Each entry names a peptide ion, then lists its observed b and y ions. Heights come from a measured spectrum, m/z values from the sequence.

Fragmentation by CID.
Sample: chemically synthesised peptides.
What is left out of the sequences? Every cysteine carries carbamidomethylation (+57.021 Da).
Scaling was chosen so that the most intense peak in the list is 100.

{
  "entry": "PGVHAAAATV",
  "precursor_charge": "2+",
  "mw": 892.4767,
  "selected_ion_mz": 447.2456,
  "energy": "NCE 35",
  "moz": [155.081, 219.134, 231.627, 254.150, 267.145, 290.171, 302.664, 338.182, 361.208, 370.208, 388.706, 391.209, 432.245, 462.246, 503.282, 533.283, 604.320, 640.341, 675.357, 739.410, 776.405, 796.431],
  "h": [2, 37, 1, 2, 2, 6, 10, 30, 7, 2, 100, 14, 7, 12, 6, 30, 34, 2, 90, 1, 47, 1],
  "annotation": ["b2", "y2", "b5^2+", "b3", "b6^2+", "y3", "b7^2+", "b8^2+", "y4", "y8^2+", "b9^2+", "b4", "y5", "b5", "y6", "b6", "b7", "y7", "b8", "y8", "b9", "y9"]
}

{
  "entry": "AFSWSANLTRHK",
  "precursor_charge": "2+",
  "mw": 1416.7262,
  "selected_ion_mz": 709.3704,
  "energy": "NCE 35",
  "moz": [219.113, 284.172, 306.145, 384.727, 420.246, 440.273, 463.762, 492.224, 541.320, 556.802, 567.788, 579.256, 600.318, 650.293, 654.405, 673.852, 764.336, 768.448, 839.485, 877.420, 926.517, 978.468, 1112.596, 1134.569, 1199.628, 1271.628, 1346.696],
  "h": [5, 12, 13, 1, 3, 22, 9, 6, 50, 39, 5, 7, 75, 6, 29, 22, 4, 58, 59, 11, 97, 4, 20, 100, 22, 47, 1],
  "annotation": ["b2", "y2", "b3", "y6^2+", "y7^2+", "y3", "y8^2+", "b4", "y4", "y9^2+", "b10^2+", "b5", "y10^2+", "b6", "y5", "y11^2+", "b7", "y6", "y7", "b8", "y8", "b9", "y9", "b10", "y10", "b11", "y11"]
}

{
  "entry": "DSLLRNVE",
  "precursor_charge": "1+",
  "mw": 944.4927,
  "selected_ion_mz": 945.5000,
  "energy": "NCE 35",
  "moz": [316.150, 361.172, 429.234, 517.273, 585.336, 630.357, 699.378, 743.441, 798.447, 830.473],
  "h": [1, 1, 1, 1, 6, 2, 6, 2, 12, 100],
  "annotation": ["b3", "y3", "b4", "y4", "b5", "y5", "b6", "y6", "b7", "y7"]
}

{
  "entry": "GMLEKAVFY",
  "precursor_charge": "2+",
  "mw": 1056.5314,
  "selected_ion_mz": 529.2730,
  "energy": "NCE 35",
  "moz": [182.081, 189.069, 302.153, 314.179, 315.668, 329.150, 428.218, 431.196, 435.242, 438.736, 499.255, 559.291, 627.350, 630.328, 729.396, 756.393, 869.477, 876.465],
  "h": [36, 9, 10, 1, 1, 88, 6, 9, 45, 11, 5, 5, 14, 9, 99, 30, 40, 100],
  "annotation": ["y1", "b2", "b3", "y5^2+", "b6^2+", "y2", "y3", "b4", "y7^2+", "b8^2+", "y4", "b5", "y5", "b6", "b7", "y6", "y7", "b8"]
}

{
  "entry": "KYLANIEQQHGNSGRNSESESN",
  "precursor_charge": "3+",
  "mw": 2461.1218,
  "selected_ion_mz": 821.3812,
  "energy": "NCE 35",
  "moz": [292.166, 349.135, 352.211, 405.250, 416.732, 436.167, 476.287, 490.207, 565.210, 590.330, 590.745, 613.320, 619.256, 641.831, 652.242, 687.785, 698.852, 703.414, 751.814, 766.285, 815.844, 832.456, 848.929, 880.365, 905.951, 922.386, 936.907, 960.515, 979.408, 993.928, 1013.988, 1029.447, 1057.504, 1066.440, 1085.989, 1088.573, 1122.025, 1167.521, 1180.483, 1225.632, 1237.504, 1282.654, 1374.563, 1396.697, 1483.729, 1502.621, 1540.750, 1630.680, 1759.723, 1810.894],
  "h": [2, 1, 1, 3, 1, 1, 4, 1, 1, 3, 3, 11, 1, 7, 1, 8, 10, 6, 1, 2, 1, 5, 5, 12, 4, 1, 11, 4, 5, 20, 20, 36, 3, 6, 63, 10, 17, 100, 4, 1, 16, 1, 4, 1, 1, 1, 1, 1, 1, 1],
  "annotation": ["b2", "y3", "b6^2+", "b3", "b7^2+", "y4", "b4", "y9^2+", "y5", "b5", "y11^2+", "b10^2+", "y12^2+", "b11^2+", "y6", "y13^2+", "b12^2+", "b6", "y14^2+", "y7", "y15^2+", "b7", "b15^2+", "y16^2+", "b16^2+", "y8", "y17^2+", "b8", "y9", "y18^2+", "b18^2+", "y19^2+", "b19^2+", "y10", "y20^2+", "b9", "b20^2+", "y21^2+", "y11", "b10", "y12", "b11", "y13", "b12", "b13", "y14", "b14", "y15", "y16", "b16"]
}

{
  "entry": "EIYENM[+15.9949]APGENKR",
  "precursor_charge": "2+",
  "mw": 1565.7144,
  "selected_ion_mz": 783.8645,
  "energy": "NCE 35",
  "moz": [243.134, 303.214, 350.690, 386.209, 406.197, 417.257, 459.727, 516.748, 535.240, 546.299, 581.269, 603.321, 649.283, 662.801, 696.809, 700.374, 719.343, 771.411, 796.318, 867.355, 918.446, 964.408, 1021.430, 1032.489, 1150.472, 1161.532, 1264.515, 1324.595, 1392.610, 1437.679],
  "h": [1, 2, 1, 1, 1, 12, 1, 13, 3, 2, 8, 6, 2, 59, 1, 100, 14, 28, 3, 8, 11, 1, 1, 21, 3, 8, 1, 5, 2, 1],
  "annotation": ["b2", "y2", "y6^2+", "y7^2+", "b3", "y3", "y8^2+", "y9^2+", "b4", "y4", "y10^2+", "y5", "b5", "y11^2+", "b12^2+", "y6", "y12^2+", "y7", "b6", "b7", "y8", "b8", "b9", "y9", "b10", "y10", "b11", "y11", "b12", "y12"]
}

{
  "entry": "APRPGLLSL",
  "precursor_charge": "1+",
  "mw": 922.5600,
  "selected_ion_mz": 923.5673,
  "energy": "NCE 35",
  "moz": [325.198, 422.251, 445.302, 479.272, 502.324, 592.357, 599.376, 705.441, 755.477, 792.473, 852.530],
  "h": [31, 3, 3, 5, 1, 10, 71, 21, 100, 56, 6],
  "annotation": ["b3", "b4", "y4", "b5", "y5", "b6", "y6", "b7", "y7", "b8", "y8"]
}

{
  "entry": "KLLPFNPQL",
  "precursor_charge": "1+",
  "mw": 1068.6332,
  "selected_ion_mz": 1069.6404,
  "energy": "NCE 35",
  "moz": [355.270, 357.213, 452.323, 471.256, 599.392, 618.325, 713.434, 715.377, 810.487, 828.461, 938.546, 941.545],
  "h": [2, 21, 6, 11, 15, 1, 65, 100, 10, 44, 30, 5],
  "annotation": ["b3", "y3", "b4", "y4", "b5", "y5", "b6", "y6", "b7", "y7", "b8", "y8"]
}

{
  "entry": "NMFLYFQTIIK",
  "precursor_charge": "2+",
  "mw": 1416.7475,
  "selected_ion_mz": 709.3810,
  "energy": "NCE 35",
  "moz": [246.091, 260.197, 373.281, 375.231, 393.159, 456.763, 474.329, 506.243, 513.305, 586.839, 602.387, 652.360, 669.307, 749.456, 816.375, 912.519, 944.433, 1025.603, 1045.481, 1158.565, 1172.671, 1271.649],
  "h": [15, 6, 10, 40, 62, 1, 25, 29, 1, 9, 24, 14, 28, 57, 7, 100, 12, 53, 7, 10, 61, 16],
  "annotation": ["b2", "y2", "y3", "y6^2+", "b3", "y7^2+", "y4", "b4", "y8^2+", "y9^2+", "y5", "y10^2+", "b5", "y6", "b6", "y7", "b7", "y8", "b8", "b9", "y9", "b10"]
}